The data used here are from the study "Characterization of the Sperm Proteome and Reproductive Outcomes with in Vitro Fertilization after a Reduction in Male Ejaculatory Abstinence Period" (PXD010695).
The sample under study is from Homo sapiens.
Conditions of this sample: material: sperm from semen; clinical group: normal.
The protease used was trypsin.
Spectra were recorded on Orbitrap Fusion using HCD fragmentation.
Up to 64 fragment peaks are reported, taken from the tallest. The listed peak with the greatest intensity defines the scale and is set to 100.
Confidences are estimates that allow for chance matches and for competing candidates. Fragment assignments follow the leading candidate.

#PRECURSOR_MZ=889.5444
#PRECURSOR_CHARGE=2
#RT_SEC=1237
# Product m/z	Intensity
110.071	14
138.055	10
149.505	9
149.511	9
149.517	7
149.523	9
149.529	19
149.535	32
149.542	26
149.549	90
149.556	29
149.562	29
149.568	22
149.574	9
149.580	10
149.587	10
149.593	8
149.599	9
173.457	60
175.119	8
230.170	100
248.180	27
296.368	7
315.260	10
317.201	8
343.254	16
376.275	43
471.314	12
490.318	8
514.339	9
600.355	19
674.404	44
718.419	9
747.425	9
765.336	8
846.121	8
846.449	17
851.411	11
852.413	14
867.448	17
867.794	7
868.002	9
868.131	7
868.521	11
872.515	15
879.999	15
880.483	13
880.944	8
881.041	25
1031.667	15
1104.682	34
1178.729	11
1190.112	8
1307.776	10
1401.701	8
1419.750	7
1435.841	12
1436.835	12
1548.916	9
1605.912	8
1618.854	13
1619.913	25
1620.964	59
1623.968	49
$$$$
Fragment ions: 376.28 -> y1, 490.32 -> y2, 674.40 -> y4, 1031.67 -> y5, 1178.73 -> y6, 1307.78 -> y7, 1435.84 -> y8, 718.42 -> y8(2+), 343.25 -> b1, 471.31 -> b2, 600.36 -> b3, 747.43 -> b4, 1104.68 -> b5, 315.26 -> a1, 230.17 -> whole tag, 1436.84 -> y8 iso1
Proposed peptide: [+229.1629]-IQEFK[+229.1629]PSNK[+229.1629], probability 99%
Mods: a TMT 6/10/11-plex tag on the N-terminus, a TMT 6/10/11-plex tag on K5 and a TMT 6/10/11-plex tag on K9 | Chemical formula: C73[13C]12H139N16[15N]3O21 | Precursor error: +2.0 ppm | Share of listed intensity explained: 30% | Bond coverage: 7 of 8 | Protein match: Ubiquitin-like modifier-activating enzyme 6 (UBA6, A0AVT1) | Location: 792-800 | Order taken from the database: P6-S7